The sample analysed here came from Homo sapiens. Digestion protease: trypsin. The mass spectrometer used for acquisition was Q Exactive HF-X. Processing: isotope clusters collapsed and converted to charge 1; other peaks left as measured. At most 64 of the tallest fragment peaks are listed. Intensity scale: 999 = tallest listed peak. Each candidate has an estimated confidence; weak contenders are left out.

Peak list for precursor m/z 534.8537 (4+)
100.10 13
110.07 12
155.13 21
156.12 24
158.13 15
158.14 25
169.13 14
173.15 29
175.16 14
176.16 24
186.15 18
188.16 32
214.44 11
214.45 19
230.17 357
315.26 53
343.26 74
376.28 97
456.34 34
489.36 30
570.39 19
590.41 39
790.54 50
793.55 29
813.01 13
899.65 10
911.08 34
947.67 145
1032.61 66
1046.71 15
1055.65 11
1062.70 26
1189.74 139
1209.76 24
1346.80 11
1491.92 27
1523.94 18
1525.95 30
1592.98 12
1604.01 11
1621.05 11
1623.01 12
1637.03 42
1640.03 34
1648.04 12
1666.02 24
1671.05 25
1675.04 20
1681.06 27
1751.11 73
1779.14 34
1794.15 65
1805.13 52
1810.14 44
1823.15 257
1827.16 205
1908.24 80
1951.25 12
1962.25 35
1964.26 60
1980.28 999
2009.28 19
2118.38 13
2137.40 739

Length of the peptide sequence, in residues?
It has 10 residues.

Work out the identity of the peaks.
y1 (376.28), y2 (489.36), y3 (590.41), y4 (947.67), y5 (1062.70), y6 (1209.76), y8 (1681.06), y9 (1794.15), b1 (343.26), b2 (456.34), b3 (570.39), b6 (1189.74), b8 (1648.04), a1 (315.26), whole tag (230.17)

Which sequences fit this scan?
[+229.1629]-LLNK[+229.1629]FDK[+229.1629]TIK[+229.1629] (0.99)